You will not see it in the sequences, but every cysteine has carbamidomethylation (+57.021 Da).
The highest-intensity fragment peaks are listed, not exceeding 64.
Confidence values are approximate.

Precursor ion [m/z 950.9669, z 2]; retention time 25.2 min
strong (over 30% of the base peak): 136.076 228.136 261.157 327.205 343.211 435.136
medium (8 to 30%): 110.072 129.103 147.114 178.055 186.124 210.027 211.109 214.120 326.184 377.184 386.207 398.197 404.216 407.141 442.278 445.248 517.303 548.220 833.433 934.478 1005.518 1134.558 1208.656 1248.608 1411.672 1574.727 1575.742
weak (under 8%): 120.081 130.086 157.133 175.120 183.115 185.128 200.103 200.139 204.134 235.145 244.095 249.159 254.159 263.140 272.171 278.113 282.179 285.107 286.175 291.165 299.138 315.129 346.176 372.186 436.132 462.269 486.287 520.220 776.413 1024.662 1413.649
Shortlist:
* INVYYNEATGGNYVPRA: 99%
Explained intensity: 56%
Cleavages seen: 11 of 16
Taxon: Homo sapiens
Peaks accounted for: {"136.076": "Y immonium", "186.124": "int. NV-CO", "200.139": "a2", "211.109": "b2-NH3", "214.120": "int. NV", "228.136": "b2", "235.145": "int. VY-CO", "244.095": "int. NE", "263.140": "int. VY", "278.113": "int. YN", "315.129": "int. NEA", "326.184": "y3-NH3", "327.205": "b3", "343.211": "y3", "377.184": "int. NVY", "442.278": "y4", "776.413": "y7", "833.433": "y8", "934.478": "y9", "1005.518": "y10", "1134.558": "y11", "1248.608": "y12", "1411.672": "y13", "1574.727": "y14", "1575.742": "y14 iso1"}

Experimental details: Sample: Homo sapiens. Sample details: run type: fraction series; material: post-mortem brain tissue; clinical group: dementia; fraction: ERLIC fraction 04. Fragmentation = HCD.